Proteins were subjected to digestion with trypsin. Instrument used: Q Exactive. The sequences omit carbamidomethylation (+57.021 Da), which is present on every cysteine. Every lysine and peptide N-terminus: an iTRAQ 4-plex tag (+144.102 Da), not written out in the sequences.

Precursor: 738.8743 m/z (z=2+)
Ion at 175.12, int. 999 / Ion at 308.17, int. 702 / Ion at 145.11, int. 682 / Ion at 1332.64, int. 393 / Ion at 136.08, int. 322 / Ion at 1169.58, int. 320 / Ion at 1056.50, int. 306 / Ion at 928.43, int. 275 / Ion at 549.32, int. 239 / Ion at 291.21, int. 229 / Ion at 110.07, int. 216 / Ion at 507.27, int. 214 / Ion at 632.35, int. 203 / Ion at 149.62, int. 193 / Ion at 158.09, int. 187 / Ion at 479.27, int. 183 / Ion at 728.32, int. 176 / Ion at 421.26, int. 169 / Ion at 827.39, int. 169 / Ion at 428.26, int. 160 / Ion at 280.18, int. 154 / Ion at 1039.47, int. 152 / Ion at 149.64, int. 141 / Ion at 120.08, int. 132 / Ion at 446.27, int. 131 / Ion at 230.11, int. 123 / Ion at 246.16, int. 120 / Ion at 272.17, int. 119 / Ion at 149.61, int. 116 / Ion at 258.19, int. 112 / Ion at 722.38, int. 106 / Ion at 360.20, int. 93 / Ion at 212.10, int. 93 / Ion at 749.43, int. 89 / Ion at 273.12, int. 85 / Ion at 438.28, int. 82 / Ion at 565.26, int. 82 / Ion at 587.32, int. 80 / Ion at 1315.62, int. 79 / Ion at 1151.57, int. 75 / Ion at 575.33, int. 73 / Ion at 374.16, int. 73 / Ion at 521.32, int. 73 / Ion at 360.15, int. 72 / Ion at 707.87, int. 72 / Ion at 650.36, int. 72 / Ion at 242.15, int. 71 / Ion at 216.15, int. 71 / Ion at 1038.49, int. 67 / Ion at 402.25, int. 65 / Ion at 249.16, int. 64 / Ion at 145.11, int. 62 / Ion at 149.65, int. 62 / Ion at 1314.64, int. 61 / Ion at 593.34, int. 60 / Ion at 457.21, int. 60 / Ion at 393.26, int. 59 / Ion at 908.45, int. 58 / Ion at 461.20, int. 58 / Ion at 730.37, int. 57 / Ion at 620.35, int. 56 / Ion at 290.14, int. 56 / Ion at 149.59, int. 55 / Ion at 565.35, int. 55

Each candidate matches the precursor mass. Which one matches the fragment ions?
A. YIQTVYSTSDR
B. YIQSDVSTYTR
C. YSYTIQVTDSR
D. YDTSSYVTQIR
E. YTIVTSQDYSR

Option: A; peptide: YIQTVYSTSDR. The counts of b and y ions that match are 13 for A, 7 for B, 3 for C, 3 for D and 3 for E.

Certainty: 99%
What each peak is: 136.08 is immonium Y; 145.11 is tag ion; 158.09 is y_1-NH3+; 175.12 is y_1+; 212.10 is int. QT-H2O; 230.11 is int. QT; 242.15 is int. IQ; 273.12 is y_2-NH3+; 280.18 is a_1+; 290.14 is y_2+; 308.17 is b_1+; 360.15 is y_3-NH3+; 393.26 is a_2+; 421.26 is b_2+; 461.20 is y_4-NH3+; 521.32 is a_3+; 549.32 is b_3+; 565.26 is y_5+; 632.35 is b_4-H2O+; 650.36 is b_4+; 728.32 is y_6+; 749.43 is b_5+; 827.39 is y_7+; 928.43 is y_8+; 1038.49 is y_9-H2O+; 1039.47 is y_9-NH3+; 1056.50 is y_9+; 1151.57 is y_10-H2O+; 1169.58 is y_10+